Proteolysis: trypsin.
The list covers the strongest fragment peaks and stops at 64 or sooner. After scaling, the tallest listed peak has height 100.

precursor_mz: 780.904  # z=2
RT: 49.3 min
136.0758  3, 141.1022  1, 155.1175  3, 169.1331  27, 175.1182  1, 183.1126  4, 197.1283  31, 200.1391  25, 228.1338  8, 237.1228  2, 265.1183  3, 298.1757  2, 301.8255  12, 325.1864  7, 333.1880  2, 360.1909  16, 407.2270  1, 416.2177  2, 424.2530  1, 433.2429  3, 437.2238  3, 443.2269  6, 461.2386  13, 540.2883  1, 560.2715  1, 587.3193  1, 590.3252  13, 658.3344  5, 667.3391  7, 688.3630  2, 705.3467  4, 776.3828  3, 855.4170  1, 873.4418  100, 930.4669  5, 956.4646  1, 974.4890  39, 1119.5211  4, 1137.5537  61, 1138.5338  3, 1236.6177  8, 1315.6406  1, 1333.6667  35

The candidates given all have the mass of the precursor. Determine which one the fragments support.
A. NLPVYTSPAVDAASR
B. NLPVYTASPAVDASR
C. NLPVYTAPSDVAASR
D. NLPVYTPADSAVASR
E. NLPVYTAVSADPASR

NLPVYTPADSAVASR, choice D. Matched b and y ions: 14 for A, 14 for B, 15 for C, 17 for D and 14 for E.

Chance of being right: 99%
Peak labels: imm(Y) (136.0758); int(PV-CO) (169.1331); y1 (175.1182); int(PV) (197.1283); a2 (200.1391); b2 (228.1338); int(YT-CO) (237.1228); int(YT) (265.1183); b3 (325.1864); y3 (333.1880); int(PVY) (360.1909); b4-NH3 (407.2270); b4 (424.2530); y9++ (437.2238); int(PVYT) (461.2386); y11-H2O++ (560.2715); b5 (587.3193); y6 (590.3252); y13-H2O++ (658.3344); y13++ (667.3391); b6 (688.3630); y7 (705.3467); y8 (776.3828); y9 (873.4418); y10 (974.4890); y11 (1137.5537); y12 (1236.6177); y13 (1333.6667)